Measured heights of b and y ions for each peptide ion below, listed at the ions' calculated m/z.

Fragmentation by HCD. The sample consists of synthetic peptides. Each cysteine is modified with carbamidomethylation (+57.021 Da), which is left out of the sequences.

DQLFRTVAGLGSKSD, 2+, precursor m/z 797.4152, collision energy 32
221.077 15 y2
244.093 81 b2
349.172 70 y3
357.177 26 b3
436.204 26 y4
493.225 59 y5
494.764 7 b9(2+)
606.309 11 y6
619.330 7 y12(2+)
660.346 19 b5
663.331 30 y7
675.872 7 y13(2+)
730.896 100 b14(2+)
734.368 22 y8
739.902 48 y14(2+)
761.394 15 b6
860.462 44 b7
931.500 59 b8
934.484 7 y10
988.521 67 b9
1090.585 11 y11
1101.605 100 b10
1158.627 78 b11
1237.654 19 y12
1245.659 100 b12
1350.738 7 y13
1373.754 7 b13

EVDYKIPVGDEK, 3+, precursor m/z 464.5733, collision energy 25
147.113 4 y1
229.118 5 b2
276.155 27 y2
322.666 53 y6(2+)
344.145 2 b3
379.208 1 y7(2+)
391.182 2 y3
443.256 10 y8(2+)
448.204 59 y4
507.209 2 b4
524.787 16 y9(2+)
547.272 25 y5
582.301 48 y10(2+)
631.835 4 y11(2+)
635.304 2 b5
644.325 100 y6
748.388 3 b6
757.409 9 y7
885.504 2 y8

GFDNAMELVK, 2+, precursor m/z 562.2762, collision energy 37
147.113 100 y1
205.097 93 b2
246.181 77 y2
320.124 21 b3
359.265 71 y3
434.167 2 b4
488.308 64 y4
505.204 9 b5
619.348 73 y5
690.385 50 y6
804.428 34 y7
919.455 65 y8